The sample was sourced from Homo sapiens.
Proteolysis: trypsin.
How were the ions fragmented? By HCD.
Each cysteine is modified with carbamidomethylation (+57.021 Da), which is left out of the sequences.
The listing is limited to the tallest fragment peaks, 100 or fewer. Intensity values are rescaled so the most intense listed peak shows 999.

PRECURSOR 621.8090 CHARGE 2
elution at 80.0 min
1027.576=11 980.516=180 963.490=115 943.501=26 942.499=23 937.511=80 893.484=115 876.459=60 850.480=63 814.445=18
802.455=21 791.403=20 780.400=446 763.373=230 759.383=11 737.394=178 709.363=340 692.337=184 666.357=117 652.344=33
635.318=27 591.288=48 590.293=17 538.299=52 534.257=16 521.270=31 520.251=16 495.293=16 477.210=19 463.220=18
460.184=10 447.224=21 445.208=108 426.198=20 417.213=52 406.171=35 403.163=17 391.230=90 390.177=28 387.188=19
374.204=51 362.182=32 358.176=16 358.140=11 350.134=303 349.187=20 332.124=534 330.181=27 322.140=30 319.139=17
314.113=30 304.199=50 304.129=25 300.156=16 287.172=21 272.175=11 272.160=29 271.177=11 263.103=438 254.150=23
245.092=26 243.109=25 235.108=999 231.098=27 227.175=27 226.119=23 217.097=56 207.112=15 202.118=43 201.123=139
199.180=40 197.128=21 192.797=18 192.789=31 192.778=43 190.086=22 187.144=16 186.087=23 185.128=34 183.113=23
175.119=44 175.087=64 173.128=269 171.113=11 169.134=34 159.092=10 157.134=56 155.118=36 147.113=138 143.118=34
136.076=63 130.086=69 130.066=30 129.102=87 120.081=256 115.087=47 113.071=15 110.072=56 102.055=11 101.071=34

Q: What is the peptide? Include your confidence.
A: DFSLAGNFSR[Deamidated]K
Certainty: 0.99

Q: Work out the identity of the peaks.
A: 120.081 imm F, 129.102 y1-H2O, 130.086 y1-NH3, 147.113 y1, 157.134 int(LA-CO), 173.128 int(SL-CO), 183.113 int(SL-H2O), 185.128 int(LA), 201.123 int(SL), 235.108 a2, 243.109 int(AGN), 245.092 b2-H2O, 254.150 int(SLA-H2O), 263.103 b2, 272.160 int(SLA), 287.172 y2-NH3, 304.199 y2, 319.139 int(GNF), 322.140 a3, 332.124 b3-H2O, 350.134 b3, 374.204 y3-NH3, 390.177 int(AGNF), 391.230 y3, 406.171 int(GNFS), 445.208 b4-H2O, 463.220 b4, 521.270 y4-NH3, 534.257 b5, 538.299 y4, 635.318 y5-NH3, 652.344 y5, 692.337 y6-NH3, 709.363 y6, 763.373 y7-NH3, 780.400 y7, 876.459 y8-NH3, 893.484 y8, 963.490 y9-NH3, 980.516 y9